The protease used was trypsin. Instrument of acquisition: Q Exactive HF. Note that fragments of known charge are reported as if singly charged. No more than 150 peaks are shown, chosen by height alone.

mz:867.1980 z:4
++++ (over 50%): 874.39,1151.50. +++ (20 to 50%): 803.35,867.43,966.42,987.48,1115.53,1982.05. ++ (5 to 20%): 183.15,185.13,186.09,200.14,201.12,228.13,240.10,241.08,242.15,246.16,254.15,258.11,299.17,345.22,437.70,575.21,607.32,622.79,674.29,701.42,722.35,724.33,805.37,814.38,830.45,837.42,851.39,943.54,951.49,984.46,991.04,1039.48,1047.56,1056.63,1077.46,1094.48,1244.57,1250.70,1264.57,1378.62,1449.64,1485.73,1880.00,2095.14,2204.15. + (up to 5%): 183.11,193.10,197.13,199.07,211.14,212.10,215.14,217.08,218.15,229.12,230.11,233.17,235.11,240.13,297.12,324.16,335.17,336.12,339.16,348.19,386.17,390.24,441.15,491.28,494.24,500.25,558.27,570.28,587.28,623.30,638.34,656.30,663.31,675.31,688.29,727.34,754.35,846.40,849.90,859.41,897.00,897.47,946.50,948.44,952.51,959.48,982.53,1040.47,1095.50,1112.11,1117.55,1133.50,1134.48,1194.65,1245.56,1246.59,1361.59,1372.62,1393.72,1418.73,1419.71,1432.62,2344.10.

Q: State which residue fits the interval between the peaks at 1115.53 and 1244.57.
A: Between the peaks lies a gap of 129.04, matching glutamate (E), for which the residue mass is 129.04.

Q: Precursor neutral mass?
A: 3464.763 Da [(m/z − 1.00728) × 4].

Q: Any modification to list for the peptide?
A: None to report.

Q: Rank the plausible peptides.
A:
* RDEVSSEALQEQLTSSVQEVGHLIEPITTAAK (99%)

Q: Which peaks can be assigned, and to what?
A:
218.15	y2
390.24	y4
491.28	y5
701.42	y7
830.45	y8
943.54	y9
1056.63	y10
1250.70	y12
897.00	y17^2
1880.00	y18
991.04	y19^2
1047.56	y20^2
500.25	b4
587.28	b5
803.35	b7
874.39	b8
437.70	b8^2
987.48	b9
494.24	b9^2
1115.53	b10
558.27	b10^2
1244.57	b11
622.79	b11^2
1372.62	b12
1485.73	b13
837.42	b15^2
200.14	y2-H2O
201.12	y2-NH3
982.53	y19-NH3^2
2204.15	y21-H2O
656.30	b6-H2O
846.40	a8
959.48	a9
183.15	int(PI-CO)
185.13	int(AL)
197.13	int(LT-H2O)
199.07	int(SE-H2O)
211.14	int(PI)
215.14	int(LT)
217.08	int(SE)
228.13	int(VQ)
229.12	int(EV)
242.15	int(LQ)
386.17	int(QEQ)

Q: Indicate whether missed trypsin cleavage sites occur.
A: Missed after R1; count 1.